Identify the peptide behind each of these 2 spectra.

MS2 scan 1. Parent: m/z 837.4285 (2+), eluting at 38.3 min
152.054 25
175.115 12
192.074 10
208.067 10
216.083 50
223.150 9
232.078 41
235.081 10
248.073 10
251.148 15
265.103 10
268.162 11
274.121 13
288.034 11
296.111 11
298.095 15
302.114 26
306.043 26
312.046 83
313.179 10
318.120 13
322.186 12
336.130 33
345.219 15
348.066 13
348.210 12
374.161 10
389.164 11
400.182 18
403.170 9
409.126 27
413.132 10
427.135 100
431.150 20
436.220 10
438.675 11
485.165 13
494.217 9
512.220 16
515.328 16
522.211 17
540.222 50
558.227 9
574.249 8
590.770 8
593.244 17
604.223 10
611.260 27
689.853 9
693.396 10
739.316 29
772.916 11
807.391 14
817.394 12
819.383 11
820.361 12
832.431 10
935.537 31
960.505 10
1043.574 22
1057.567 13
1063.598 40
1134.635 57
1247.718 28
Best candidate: EC(cam)HLAQVPSHAVVAR, high
Measured neutral mass: 1672.842 Da | Order not shown by the fragments: E1-H3, V7-H10, A11-V12, V13-R15
Fragment assignments: 427.135 is b3; 1134.635 is y11; 540.222 is b4; 1063.598 is y10; 935.537 is y9; 739.316 is b6; 1247.718 is y12; 611.260 is b5; 409.126 is b3-H2O; 593.244 is b5-H2O; 522.211 is b4-H2O; 515.328 is y5; 345.219 is y3; 322.186 is int(HLA)

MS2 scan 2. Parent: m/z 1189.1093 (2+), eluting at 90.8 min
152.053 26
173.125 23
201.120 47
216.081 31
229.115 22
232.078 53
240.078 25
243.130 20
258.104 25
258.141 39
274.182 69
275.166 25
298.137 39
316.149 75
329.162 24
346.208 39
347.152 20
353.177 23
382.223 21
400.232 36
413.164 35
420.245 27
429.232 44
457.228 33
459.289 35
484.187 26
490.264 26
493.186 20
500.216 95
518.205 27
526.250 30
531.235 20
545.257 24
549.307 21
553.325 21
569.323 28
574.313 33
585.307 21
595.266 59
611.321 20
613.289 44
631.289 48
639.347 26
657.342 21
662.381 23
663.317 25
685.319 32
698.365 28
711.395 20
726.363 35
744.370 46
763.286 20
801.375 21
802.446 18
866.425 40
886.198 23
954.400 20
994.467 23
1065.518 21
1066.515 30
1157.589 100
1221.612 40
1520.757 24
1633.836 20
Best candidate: SLDLDSIIAEVKAQYEEIANR, fairly high
Measured neutral mass: 2376.204 Da | Order not shown by the fragments: S1-L2, D5-S6, A9-V11, K12-R21
Fragment assignments: 316.149 is b3; 631.289 is b6; 201.120 is b2; 744.370 is b7; 429.232 is b4; 1221.612 is y10; 298.137 is b3-H2O; 726.363 is b7-H2O; 457.228 is int(LDLD); 526.250 is b5-H2O; 1520.757 is y13; 173.125 is a2; 1633.836 is y14

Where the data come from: The protease used was trypsin. The mass spectrometer was impact II.